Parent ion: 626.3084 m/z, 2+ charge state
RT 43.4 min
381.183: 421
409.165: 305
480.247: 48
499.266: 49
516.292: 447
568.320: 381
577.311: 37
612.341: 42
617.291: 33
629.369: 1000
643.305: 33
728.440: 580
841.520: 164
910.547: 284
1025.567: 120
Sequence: QDS(+79.97)LVINLNR (prob. 0.99)
Elemental formula: C49H87N16O20P | Calculated mass: 1250.6020 Da | Intensity explained: 70% | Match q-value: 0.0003 | Measured neutral mass: 1250.602 Da
Ions assigned:
y4 516.292
y5 629.369
y6 728.440
y7 841.520
y4-NH3 499.266
y5-NH3 612.341
y8-H3PO4 910.547
y9-H3PO4 1025.567
precursor-H3PO4²⁺ 577.311
precursor-H2O²⁺ 617.291

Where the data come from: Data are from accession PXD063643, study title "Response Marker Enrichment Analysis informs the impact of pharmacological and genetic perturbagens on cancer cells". The analysed material came from Homo sapiens. Conditions of this sample: strain: P31/FUJ; material: acute myeloid leukaemia cell line cells; health: acute myeloid leukaemia; treatment: cytarabine; dose: 2 µM; time: 2 h; extract: phosphopeptide enrichment (TiO2). Proteolytic enzyme: trypsin. Tandem mass spectra were obtained on Q Exactive.